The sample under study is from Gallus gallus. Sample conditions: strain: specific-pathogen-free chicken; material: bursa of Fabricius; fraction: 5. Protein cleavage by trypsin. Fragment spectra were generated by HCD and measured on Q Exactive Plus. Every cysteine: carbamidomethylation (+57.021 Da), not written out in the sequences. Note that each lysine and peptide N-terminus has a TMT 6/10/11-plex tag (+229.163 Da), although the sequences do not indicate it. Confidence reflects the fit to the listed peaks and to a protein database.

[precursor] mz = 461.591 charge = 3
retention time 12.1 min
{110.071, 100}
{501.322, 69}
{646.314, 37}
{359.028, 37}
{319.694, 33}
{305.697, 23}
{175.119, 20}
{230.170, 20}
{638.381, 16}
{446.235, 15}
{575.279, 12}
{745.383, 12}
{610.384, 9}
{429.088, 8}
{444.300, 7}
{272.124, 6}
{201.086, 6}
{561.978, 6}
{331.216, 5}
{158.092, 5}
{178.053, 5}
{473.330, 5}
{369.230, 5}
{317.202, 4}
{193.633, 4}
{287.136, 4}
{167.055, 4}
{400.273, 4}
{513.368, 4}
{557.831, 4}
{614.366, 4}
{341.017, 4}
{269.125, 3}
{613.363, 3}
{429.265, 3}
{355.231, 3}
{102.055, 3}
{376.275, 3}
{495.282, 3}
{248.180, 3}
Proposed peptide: TLGHVAEAAER, confident
Modified residues: only the fixed ones; Chemical formula: C56[13C]4H100N17[15N]O19; Calculated monoisotopic mass: 1381.7517 Da; From protein: Arylacetamide deacetylase (AADAC, A0A8V0X9N3); Location: 42-52; Measured neutral mass: 1381.751 Da; Order not shown by the fragments: A8-E10
What each peak is:
immonium E 102.055
immonium H 110.071
y(1)-NH3+ 158.092
y(1)+ 175.119
internal AE 201.086
tag ion 230.170
internal AEA 272.124
y(2)-NH3+ 287.136
b(4)++ 319.694
b(1)+ 331.216
b(5)++ 369.230
b(2)+ 444.300
y(4)+ 446.235
a(3)+ 473.330
b(3)+ 501.322
y(5)+ 575.279
a(4)+ 610.384
b(4)+ 638.381
y(6)+ 646.314
y(7)+ 745.383